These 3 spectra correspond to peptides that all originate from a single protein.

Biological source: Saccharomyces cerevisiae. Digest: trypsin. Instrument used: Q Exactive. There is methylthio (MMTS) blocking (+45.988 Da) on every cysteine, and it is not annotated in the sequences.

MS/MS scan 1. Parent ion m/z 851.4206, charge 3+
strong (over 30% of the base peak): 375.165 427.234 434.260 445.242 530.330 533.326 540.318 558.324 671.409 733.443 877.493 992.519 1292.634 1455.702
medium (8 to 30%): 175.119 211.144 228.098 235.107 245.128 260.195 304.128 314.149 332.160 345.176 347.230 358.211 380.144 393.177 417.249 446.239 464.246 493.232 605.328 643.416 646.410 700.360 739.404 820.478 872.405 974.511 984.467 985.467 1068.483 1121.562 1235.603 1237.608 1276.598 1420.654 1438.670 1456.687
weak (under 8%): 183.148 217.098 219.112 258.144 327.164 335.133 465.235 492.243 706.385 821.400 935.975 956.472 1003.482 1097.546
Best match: FSSAVITDYIYGNEDGSSLVSSLK
How sure: 99%
Fragment assignments:
217.098	b2-H2O
235.107	b2
258.144	SAV internal
260.195	y2
304.128	b3-H2O
335.133	YGN internal
345.176	SSAV internal
347.230	y3
375.165	b4-H2O
380.144	TDY internal
393.177	b4
434.260	y4
464.246	a5
492.243	b5
533.326	y5
605.328	b6
646.410	y6
706.385	b7
733.443	y7
820.478	y8
821.400	b8
877.493	y9
956.472	a9
974.511	y10-H2O
984.467	b9
992.519	y10
1097.546	b10
1121.562	y11
1235.603	y12
1292.634	y13
1438.670	y14-NH3
1455.702	y14

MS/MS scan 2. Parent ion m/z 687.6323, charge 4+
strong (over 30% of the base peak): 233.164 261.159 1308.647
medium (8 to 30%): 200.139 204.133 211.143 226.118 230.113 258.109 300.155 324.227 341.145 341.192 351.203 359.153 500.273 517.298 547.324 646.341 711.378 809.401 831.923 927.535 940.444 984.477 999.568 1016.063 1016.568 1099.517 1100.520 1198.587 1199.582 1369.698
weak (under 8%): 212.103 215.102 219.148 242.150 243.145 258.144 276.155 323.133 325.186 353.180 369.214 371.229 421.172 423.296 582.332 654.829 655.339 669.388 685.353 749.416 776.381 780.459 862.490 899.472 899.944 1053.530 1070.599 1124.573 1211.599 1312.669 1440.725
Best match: IFVDNKPIIVTAKPSALMYEQLEK
How sure: 99%
Fragment assignments:
200.139	AK internal
211.143	PI internal
215.102	VD internal
230.113	EQ-CO internal
233.164	a2
242.150	QL internal
243.145	NK internal
258.109	EQ internal
258.144	y2-H2O
261.159	b2
276.155	y2
324.227	PII internal
369.214	PSAL internal
371.229	y3-H2O
421.172	YEQ internal
423.296	PIIV internal
500.273	y4-NH3
517.298	y4
646.341	y5
654.829	y11++
809.401	y6
927.535	b8
940.444	y7
1016.063	y18++
1016.568	y18++ isotope
1053.530	y8
1124.573	y9
1211.599	y10
1308.647	y11

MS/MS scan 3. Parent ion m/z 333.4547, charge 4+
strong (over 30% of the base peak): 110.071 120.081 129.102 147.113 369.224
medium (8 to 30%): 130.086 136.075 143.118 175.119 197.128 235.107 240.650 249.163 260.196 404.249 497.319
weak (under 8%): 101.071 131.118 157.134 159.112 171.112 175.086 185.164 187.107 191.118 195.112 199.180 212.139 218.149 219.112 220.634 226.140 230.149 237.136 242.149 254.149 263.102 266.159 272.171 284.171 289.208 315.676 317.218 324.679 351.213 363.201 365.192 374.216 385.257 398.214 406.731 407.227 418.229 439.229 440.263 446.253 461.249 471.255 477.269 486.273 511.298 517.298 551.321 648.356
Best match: TKLQLVHINHK
How sure: 99%
Fragment assignments:
101.071	Imm-Q
110.071	Imm-H
129.102	y1-H2O
130.086	y1-NH3
147.113	y1
212.139	b2-H2O
230.149	b2
266.159	y2-H2O
284.171	y2
324.679	y5++
374.216	y6++
398.214	y3
486.273	y8-NH3++
511.298	y4
648.356	y5

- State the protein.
  Uncharacterized protein YOL098C (YOL098C, Q12496).

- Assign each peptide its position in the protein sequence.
  TKLQLVHINHK (27-37), FSSAVITDYIYGNEDGSSLVSSLK (397-420), IFVDNKPIIVTAKPSALMYEQLEK (443-466).

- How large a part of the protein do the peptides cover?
  6% of the protein: 59 of 1037 residues.